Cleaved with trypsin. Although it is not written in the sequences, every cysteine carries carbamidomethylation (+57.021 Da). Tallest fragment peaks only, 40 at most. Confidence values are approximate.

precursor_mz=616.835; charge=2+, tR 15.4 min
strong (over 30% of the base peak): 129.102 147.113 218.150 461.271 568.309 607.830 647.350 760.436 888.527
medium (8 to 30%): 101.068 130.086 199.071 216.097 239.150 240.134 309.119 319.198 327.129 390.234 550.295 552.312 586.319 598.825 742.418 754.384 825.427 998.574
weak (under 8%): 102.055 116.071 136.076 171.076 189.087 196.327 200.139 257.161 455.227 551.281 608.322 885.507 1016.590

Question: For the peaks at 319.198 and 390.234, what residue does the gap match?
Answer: The separation is 71.036, consistent with alanine (A) at residue mass 71.037.

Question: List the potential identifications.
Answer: ESQKLWAATAK [0.99]

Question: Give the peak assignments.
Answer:
760.436 → y7
647.350 → y6
129.102 → y1-H2O
607.830 → precursor-H2O(2+)
888.527 → y8
461.271 → y5
147.113 → y1
218.150 → y2
568.309 → b5-H2O
319.198 → y3
390.234 → y4
998.574 → y9-H2O
130.086 → y1-NH3
327.129 → b3-H2O
586.319 → b5
742.418 → y7-H2O
216.097 → int SQ
552.312 → y10(2+)
754.384 → b6-H2O
825.427 → b7-H2O
199.071 → b2-H2O
189.087 → a2
608.322 → precursor-NH3(2+)
102.055 → a1
1016.590 → y9
455.227 → b4-H2O
200.139 → y2-H2O
257.161 → int QK

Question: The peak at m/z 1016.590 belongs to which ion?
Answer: m/z 1016.590 is assigned as y9, that is, the last 9 residues (QKLWAATAK), charge 1+.

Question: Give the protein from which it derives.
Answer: Oxysterol-binding protein (SMACR_02977, A0A8S8ZZK9), residues 323 to 333.